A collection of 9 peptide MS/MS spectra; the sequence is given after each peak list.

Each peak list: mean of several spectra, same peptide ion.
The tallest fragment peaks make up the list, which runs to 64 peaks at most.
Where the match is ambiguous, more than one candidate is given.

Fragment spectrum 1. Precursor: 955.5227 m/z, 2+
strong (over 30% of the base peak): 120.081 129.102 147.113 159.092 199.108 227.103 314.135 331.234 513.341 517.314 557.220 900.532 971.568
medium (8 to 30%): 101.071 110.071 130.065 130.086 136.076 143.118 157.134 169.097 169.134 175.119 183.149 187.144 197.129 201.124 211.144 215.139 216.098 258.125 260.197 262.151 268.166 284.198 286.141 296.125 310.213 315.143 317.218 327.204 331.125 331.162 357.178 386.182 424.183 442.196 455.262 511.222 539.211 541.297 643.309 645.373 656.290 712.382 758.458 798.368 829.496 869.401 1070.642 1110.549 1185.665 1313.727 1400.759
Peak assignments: 147.113 y1 | 260.197 y2 | 331.234 y3 | 517.314 y4 | 645.373 y5 | 758.458 y6 | 829.496 y7 | 900.532 y8 | 971.568 y9 | 1070.642 y10 | 1185.665 y11 | 1313.727 y12 | 1400.759 y13 | 284.198 b3 | 129.102 y1-18 | 130.086 y1-17 | 143.118 a2 | 268.166 int(GLP) | 286.141 int(DVA) | 296.125 int(PES-18) | 314.135 int(PES) | 327.204 int(AAAL) | 331.125 int(SQD) | 357.178 int(DVAA) | 386.182 int(QWA) | 442.196 int(PESQ) | 557.220 int(PESQD) | 656.290 int(PESQDV) | 101.071 immonium Q | 159.092 immonium W | 315.143 int(PES) iso1
Candidate: IGLPESQDVAAALQWAIK (firm)
Chemical formula: C87H140N22O26
Explained intensity: 55%
Protein match: Protein/nucleic acid deglycase 1 (hchA, P31658)

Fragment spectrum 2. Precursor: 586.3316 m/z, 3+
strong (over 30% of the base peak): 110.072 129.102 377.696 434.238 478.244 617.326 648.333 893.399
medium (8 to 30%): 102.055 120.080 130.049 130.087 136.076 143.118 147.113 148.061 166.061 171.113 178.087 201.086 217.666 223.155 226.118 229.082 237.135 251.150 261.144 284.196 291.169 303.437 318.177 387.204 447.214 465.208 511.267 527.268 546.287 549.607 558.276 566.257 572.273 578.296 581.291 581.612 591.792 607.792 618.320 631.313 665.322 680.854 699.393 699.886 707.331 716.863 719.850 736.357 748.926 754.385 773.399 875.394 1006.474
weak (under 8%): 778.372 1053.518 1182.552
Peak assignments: 148.061 y1 | 261.144 y2 | 581.291 y10^2 | 680.854 y12^2 | 171.113 b2 | 284.196 b3 | 699.393 b13^2 | 748.926 b14^2 | 130.049 y1-18 | 143.118 a2 | 102.055 immonium E | 699.886 b13^2 iso1
Candidate: IGIIKASDSEQRVVIE (good)
Chemical formula: C76H133N21O26
Explained intensity: 14%
Protein match: Phosphoribosylformylglycinamidine cyclo-ligase (purM, P08178)

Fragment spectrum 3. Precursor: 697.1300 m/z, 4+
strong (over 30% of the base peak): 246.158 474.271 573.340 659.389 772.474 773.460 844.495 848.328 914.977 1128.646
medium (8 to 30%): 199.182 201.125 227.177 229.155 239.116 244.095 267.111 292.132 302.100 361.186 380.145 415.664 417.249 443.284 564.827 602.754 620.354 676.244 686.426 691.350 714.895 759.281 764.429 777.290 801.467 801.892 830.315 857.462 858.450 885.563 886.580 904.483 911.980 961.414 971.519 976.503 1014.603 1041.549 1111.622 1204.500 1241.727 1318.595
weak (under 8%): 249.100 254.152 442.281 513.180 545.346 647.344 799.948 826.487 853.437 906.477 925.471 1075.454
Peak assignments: 246.158 y2 | 361.186 y3 | 474.271 y4 | 573.340 y5 | 686.426 y6 | 773.460 y7 | 844.495 y8 | 227.177 b2 | 647.344 b5 | 904.483 b7 | 714.895 b12^2 | 764.429 b13^2 | 799.948 b14^2 | 857.462 b15^2 | 914.977 b16^2 | 971.519 b17^2 | 826.487 y8-18 | 1111.622 b9-18 | 1041.549 b19-18^2 | 199.182 a2 | 201.125 int(SL) | 292.132 int(YQ) | 302.100 int(ADD)
Candidate: ILYQEKEPKVEAVADDLASLVLDAR (good); else ILYQEKDPKIEAVADDLASLVLDAR (speculative)
Chemical formula: C124H205N31O41
Explained intensity: 56%

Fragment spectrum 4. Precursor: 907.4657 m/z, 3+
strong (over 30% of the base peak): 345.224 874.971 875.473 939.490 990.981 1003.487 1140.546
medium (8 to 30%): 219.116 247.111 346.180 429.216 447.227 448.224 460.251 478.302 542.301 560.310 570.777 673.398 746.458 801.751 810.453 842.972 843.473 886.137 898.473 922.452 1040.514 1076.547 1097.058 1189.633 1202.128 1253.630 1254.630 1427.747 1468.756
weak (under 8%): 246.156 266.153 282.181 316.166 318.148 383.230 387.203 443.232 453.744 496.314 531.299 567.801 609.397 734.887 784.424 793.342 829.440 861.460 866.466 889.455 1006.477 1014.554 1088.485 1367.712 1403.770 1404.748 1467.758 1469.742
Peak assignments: 246.156 y2 | 531.299 y4 | 266.153 y4^2 | 453.744 y7^2 | 567.801 y9^2 | 922.452 y16^2 | 990.981 y17^2 | 1040.514 y18^2 | 1097.058 y19^2 | 1202.128 y21^2 | 801.751 y21^3 | 318.148 b3 | 889.455 y7-17 | 1003.487 y8-18 | 886.137 precursor-64^3
Candidate: IGM[+15.9949]PLLVHGEVTHADIDIFDREAR (good)
Chemical formula: C119H190N34O37S
Explained intensity: 23%
Protein match: Dihydroorotase (pyrC, P05020)

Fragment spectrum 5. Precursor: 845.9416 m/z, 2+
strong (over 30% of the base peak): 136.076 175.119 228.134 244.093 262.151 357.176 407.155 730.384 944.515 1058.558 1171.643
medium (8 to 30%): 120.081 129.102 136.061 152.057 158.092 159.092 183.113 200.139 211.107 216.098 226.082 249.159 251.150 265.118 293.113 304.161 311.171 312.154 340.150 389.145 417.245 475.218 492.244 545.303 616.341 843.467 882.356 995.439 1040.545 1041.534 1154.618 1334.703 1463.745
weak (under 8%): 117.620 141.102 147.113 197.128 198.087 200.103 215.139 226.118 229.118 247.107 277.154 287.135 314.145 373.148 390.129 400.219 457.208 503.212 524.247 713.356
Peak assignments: 175.119 y1 | 304.161 y2 | 417.245 y3 | 545.303 y4 | 616.341 y5 | 730.384 y6 | 843.467 y7 | 944.515 y8 | 1058.558 y9 | 1171.643 y10 | 1334.703 y11 | 1463.745 y12 | 228.134 b2 | 357.176 b3 | 158.092 y1-17 | 287.135 y2-17 | 400.219 y3-17 | 713.356 y6-17 | 1040.545 y9-18 | 1041.534 y9-17 | 1154.618 y10-17 | 211.107 b2-17 | 340.150 b3-17 | 503.212 b4-17 | 200.139 a2 | 197.128 int(TL-18) | 198.087 int(NT-18) | 200.103 int(AQ) | 215.139 int(TL) | 216.098 int(NT) | 226.082 int(NE-18) | 244.093 int(NE) | 249.159 int(YI-28) | 265.118 int(EY-28) | 277.154 int(YI) | 293.113 int(EY) | 314.145 int(NAQ) | 389.145 int(NEY-18) | 407.155 int(NEY) | 492.244 int(YINT) | 136.076 immonium Y
Candidate: INEYINTLNAQLER (firm)
Chemical formula: C73H119N21O25
Explained intensity: 79%

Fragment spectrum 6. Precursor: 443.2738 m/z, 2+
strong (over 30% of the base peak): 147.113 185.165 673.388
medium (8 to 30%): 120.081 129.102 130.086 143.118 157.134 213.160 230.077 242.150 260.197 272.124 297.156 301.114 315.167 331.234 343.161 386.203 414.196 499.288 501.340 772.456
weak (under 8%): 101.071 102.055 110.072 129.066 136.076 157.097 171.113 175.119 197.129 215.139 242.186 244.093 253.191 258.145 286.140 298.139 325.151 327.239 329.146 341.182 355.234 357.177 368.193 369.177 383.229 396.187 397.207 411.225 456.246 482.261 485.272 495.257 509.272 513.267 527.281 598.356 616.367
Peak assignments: 147.113 y1 | 260.197 y2 | 331.234 y3 | 501.340 y5 | 616.367 y6 | 673.388 y7 | 772.456 y8 | 213.160 b2 | 129.102 y1-18 | 130.086 y1-17 | 598.356 y6-18 | 185.165 a2 | 242.186 a3 | 143.118 int(GI-28) | 157.097 int(VG) | 171.113 int(GI) | 230.077 int(GDG) | 242.150 int(GIA) | 272.124 int(VGD) | 286.140 int(DGI) | 329.146 int(VGDG) | 343.161 int(GDGI) | 355.234 int(GIAI) | 357.177 int(DGIA)
Candidate: IVGDGIAIK (firm)
Chemical formula: C40H72N10O12
Explained intensity: 63%
Protein match: PTS system glucose-specific EIIA component (crr, P69783)

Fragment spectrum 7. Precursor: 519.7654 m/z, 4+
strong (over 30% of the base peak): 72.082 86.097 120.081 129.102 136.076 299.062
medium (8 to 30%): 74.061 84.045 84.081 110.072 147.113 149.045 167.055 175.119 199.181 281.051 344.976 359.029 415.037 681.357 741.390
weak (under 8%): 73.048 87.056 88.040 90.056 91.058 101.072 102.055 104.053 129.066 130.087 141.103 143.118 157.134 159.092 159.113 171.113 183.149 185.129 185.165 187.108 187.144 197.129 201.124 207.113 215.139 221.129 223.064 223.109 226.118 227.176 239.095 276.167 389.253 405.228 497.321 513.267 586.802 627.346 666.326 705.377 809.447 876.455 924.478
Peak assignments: 175.119 y1 | 276.167 y2 | 389.253 y3 | 681.357 y5 | 809.447 y6 | 405.228 y6^2 | 924.478 y7 | 513.267 y8^2 | 586.802 y9^2 | 227.176 b2 | 627.346 b5 | 741.390 b6 | 199.181 a2 | 74.061 immonium T | 84.045 immonium E-18 | 84.081 immonium K-17 | 86.097 immonium L/I | 87.056 immonium N | 88.040 immonium D | 102.055 immonium E | 120.081 immonium F | 136.076 immonium Y
Candidate: IIRDENYFTDKYELTR (firm)
Chemical formula: C93H142N24O30
Explained intensity: 45%
Protein match: Tellurite methyltransferase (tehB, P25397)

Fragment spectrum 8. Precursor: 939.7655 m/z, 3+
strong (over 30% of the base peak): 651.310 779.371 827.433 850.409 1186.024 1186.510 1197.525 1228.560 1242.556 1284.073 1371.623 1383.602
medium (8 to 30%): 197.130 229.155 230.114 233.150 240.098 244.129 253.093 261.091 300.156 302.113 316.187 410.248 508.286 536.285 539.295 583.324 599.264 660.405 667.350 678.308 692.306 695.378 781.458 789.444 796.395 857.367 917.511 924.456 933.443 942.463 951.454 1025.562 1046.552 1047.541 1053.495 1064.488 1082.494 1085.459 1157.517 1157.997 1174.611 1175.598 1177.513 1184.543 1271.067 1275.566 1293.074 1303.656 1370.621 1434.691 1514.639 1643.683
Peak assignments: 233.150 y2 | 660.405 y6 | 789.444 y7 | 917.511 y8 | 1046.552 y9 | 1174.611 y10 | 1303.656 y11 | 1434.691 y12 | 300.156 b3 | 536.285 b5 | 651.310 b6 | 779.371 b8 | 850.409 b9 | 951.454 b10 | 1082.494 b11 | 1197.525 b12 | 599.264 b12^2 | 1383.602 b13 | 692.306 b13^2 | 1514.639 b14 | 1643.683 b15 | 1157.517 b20^2 | 1186.024 b21^2 | 1242.556 b22^2 | 1293.074 b23^2 | 316.187 y3-18 | 933.443 b10-18 | 1064.488 b11-18 | 1177.513 b21-17^2 | 1284.073 b23-18^2 | 508.286 a5 | 244.129 int(AAT) | 253.093 int(HD) | 261.091 int(ME) | 302.113 int(DW) | 1047.541 y9 iso1 | 1175.598 y10 iso1 | 1186.510 b21^2 iso1
Candidate: IGEVHDGAATMDWMEQEQERGITIT (firm)
Chemical formula: C118H185N33O43S2
Explained intensity: 68%
Protein match: Elongation factor G (fusA, P0A6M8)

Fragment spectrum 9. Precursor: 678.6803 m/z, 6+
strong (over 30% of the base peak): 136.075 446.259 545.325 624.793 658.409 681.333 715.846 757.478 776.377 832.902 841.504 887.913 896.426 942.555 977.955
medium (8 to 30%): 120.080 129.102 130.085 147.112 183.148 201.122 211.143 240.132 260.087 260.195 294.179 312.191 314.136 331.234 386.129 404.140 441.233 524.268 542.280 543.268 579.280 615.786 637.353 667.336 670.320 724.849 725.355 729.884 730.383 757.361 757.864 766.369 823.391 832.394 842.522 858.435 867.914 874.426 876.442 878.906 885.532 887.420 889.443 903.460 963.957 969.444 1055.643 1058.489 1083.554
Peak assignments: 147.112 y1 | 260.195 y2 | 331.234 y3 | 446.259 y4 | 545.325 y5 | 658.409 y6 | 757.478 y7 | 885.532 y8 | 942.555 y9 | 1055.643 y10 | 729.884 y15^2 | 201.122 b2 | 624.793 b11^2 | 681.333 b12^2 | 724.849 b13^2 | 832.394 b15^2 | 867.914 b16^2 | 896.426 b17^2 | 977.955 b18^2 | 129.102 y1-18 | 130.085 y1-17 | 615.786 b11-18^2 | 715.846 b13-18^2 | 766.369 b14-18^2 | 823.391 b15-18^2 | 887.913 b17-17^2 | 969.444 b18-17^2 | 183.148 int(PI-28) | 211.143 int(PI) | 260.087 int(SGD) | 294.179 int(PIT-18) | 312.191 int(PIT) | 441.233 int(PITE) | 542.280 int(PITET) | 136.075 immonium Y | 725.355 b13^2 iso1 | 730.383 y15^2 iso1 | 832.902 b15^2 iso1
Candidate: ISEETHHALTELSTNAGYPITETLSGSGDLGQVLVDAIK (firm)
Chemical formula: C176H284N46O64
Explained intensity: 73%
Protein match: Universal stress protein A (uspA, P0AED0)

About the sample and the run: The sample derives from Escherichia coli. Fragmentation = HCD.